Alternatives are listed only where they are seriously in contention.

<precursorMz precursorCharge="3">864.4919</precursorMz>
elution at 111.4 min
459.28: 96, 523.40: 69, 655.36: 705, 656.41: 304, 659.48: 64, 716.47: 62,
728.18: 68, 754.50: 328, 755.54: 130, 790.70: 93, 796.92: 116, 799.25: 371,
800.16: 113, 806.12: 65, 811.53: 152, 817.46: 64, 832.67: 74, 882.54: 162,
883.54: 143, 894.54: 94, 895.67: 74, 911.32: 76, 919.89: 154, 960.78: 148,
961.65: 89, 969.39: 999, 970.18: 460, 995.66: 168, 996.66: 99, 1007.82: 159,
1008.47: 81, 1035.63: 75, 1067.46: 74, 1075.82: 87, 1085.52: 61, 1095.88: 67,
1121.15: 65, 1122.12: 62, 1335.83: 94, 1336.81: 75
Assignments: {"459.28": "y5", "523.40": "b6", "655.36": "y7", "656.41": "y7 M+1", "659.48": "b14-18^2", "716.47": "b15-18^2", "754.50": "y8", "755.54": "y8 M+1", "799.25": "b16^2", "882.54": "y9", "894.54": "b10", "919.89": "b18^2", "969.39": "b19^2", "995.66": "y10", "996.66": "y10 M+1", "1075.82": "y21-18^2", "1095.88": "b22^2", "1335.83": "b14", "1336.81": "b14 M+1"}
Match: AAPIAVGSQVINTLNFLQVPVGPSAK
Certainty: highly likely, 90%
Modified residues: none | Elemental formula: C118H195N31O34 | Matched intensity: 64% | Stretches of unproven order: A1-V6, G7-V10, I11-L14, N15-F16, P20-V21, P23-K26

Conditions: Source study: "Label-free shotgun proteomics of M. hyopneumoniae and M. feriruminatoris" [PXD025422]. Organisms in this study: Mesomycoplasma hyopneumoniae 232 and Mycoplasma feriruminatoris. Recorded for this sample: strain: 232; material: cells; medium: Hayflick medium without glucose with 0.5% sodium pyruvate; time: 48 h growth. Protease used: trypsin. MS instrument: LTQ Orbitrap Velos | fragmentation: CID. The fragment scans are low resolution (about ±0.5 m/z).